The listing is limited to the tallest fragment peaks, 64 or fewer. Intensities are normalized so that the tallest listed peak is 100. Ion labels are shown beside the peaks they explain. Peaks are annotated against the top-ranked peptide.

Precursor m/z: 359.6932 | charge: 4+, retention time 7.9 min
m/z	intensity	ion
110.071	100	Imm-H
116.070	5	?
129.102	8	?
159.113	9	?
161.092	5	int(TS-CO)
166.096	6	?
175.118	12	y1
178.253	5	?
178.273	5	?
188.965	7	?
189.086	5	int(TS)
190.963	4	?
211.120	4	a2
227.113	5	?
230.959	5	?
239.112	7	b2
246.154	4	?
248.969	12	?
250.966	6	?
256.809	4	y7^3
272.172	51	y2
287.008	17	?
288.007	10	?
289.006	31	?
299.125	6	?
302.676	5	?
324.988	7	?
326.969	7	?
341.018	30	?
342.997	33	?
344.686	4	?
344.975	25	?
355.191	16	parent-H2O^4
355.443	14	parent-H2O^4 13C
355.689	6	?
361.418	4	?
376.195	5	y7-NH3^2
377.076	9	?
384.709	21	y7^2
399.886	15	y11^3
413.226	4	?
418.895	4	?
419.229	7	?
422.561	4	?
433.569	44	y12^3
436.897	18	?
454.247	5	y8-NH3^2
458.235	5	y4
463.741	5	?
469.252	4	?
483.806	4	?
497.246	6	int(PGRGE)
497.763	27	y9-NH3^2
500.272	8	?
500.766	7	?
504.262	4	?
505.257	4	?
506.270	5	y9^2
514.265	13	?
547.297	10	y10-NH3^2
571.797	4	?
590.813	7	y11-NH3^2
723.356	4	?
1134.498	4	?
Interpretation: HTSVSRPGRGEPR
Confidence: firm, 99%
Modifications: none
Chemical formula: C58H98N24O19
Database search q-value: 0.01
From protein: HLA class I histocompatibility antigen, alpha chain E (HLA-E, P13747)
Organism: Homo sapiens
Stretches of unproven order: S3-V4, S5-R6, P7-R9, G10-E11

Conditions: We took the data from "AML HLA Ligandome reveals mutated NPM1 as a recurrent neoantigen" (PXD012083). Source species: Homo sapiens. The study profiles HLA class I and class II (HLA-DR) ligandomes of primary acute myeloid leukemia tumor samples and two AML cell lines to look for endogenous neoantigens from recurrent shared mutations such as NPM1. Thirteen patient PBMC samples were each measured three times with complementary acquisition methods on an Orbitrap Elite, and the cell lines were measured on a Fusion Lumos. Experimental condition: clinical group: acute myeloid leukemia; extract: HLA-bound peptides (immunoprecipitation). Note that the peptides were measured with no protease digestion. The method of fragmentation was HCD.